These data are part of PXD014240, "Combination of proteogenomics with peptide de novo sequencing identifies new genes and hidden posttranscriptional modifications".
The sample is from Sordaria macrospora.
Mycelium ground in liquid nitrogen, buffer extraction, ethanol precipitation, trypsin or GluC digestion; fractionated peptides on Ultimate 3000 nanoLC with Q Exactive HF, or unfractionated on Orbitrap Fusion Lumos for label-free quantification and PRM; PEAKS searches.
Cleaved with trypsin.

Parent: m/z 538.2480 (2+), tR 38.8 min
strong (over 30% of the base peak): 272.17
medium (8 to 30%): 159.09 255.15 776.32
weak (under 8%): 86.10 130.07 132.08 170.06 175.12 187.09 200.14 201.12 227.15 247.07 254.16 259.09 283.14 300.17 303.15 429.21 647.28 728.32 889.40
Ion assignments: 175.12 = y1, 272.17 = y2, 647.28 = y5, 776.32 = y6, 889.40 = y7, 300.17 = b2, 429.21 = b3, 254.16 = y2-H2O, 255.15 = y2-NH3, 247.07 = int. MD, 259.09 = int. EE, 86.10 = immonium L/I, 159.09 = immonium W
Suggested sequence: WIEEMDPR, 99%
Modified residues: none
Monoisotopic mass: 1074.4804 Da
Error: +0.9 ppm
Explained intensity: 85%
Backbone bonds with an ion: 5 of 7
Source protein: Uncharacterized protein (SMACR_12071, A0A8S8ZY69)
Precursor neutral mass: 1074.481 Da
Order taken from the database: E4-D6